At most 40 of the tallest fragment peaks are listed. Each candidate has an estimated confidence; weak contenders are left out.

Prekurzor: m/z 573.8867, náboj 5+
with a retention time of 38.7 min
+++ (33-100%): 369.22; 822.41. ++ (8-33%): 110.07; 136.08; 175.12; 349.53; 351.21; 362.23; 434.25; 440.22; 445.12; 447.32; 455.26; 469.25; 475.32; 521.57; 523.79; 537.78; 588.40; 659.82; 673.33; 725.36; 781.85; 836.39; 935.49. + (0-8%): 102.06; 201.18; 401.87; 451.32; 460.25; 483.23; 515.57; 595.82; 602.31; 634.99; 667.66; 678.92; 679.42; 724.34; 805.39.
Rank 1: [+304.2054]-ERYPSHEDEDLPPRNEIDPPR
Match confidence: near certain, 99%
Calculated monoisotopic mass: 2864.3996 Da
Explained intensity: 68%
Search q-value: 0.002
Measured neutral mass: 2864.397 Da
Residues the ladder does not order: R2-S5, P12-D18
Interpreted peaks: {"immonium E": 102.06, "immonium H": 110.07, "immonium Y": 136.08, "y1": 175.12, "y3-H2O": 351.21, "y3": 369.22, "b7+++": 401.87, "b1": 434.25, "b8+++": 440.22, "b5-H2O++": 460.25, "b5++": 469.25, "b9+++": 483.23, "b10+++": 521.57, "b6++": 537.78, "y10++": 595.82, "b7++": 602.31, "b8++": 659.82, "b9++": 724.34, "PRNEID internal": 725.36, "b10++": 781.85, "y7-H2O": 822.41}

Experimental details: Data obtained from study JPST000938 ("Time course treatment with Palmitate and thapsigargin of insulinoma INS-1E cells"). The specimen is from Rattus rattus. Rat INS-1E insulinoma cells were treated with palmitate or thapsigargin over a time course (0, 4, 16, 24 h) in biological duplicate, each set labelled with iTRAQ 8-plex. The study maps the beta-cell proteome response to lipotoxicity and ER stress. Sample details: material: INS-1E insulinoma cells; strain: INS-1E. Protein cleavage by trypsin. Acquired on LTQ Orbitrap Velos with HCD.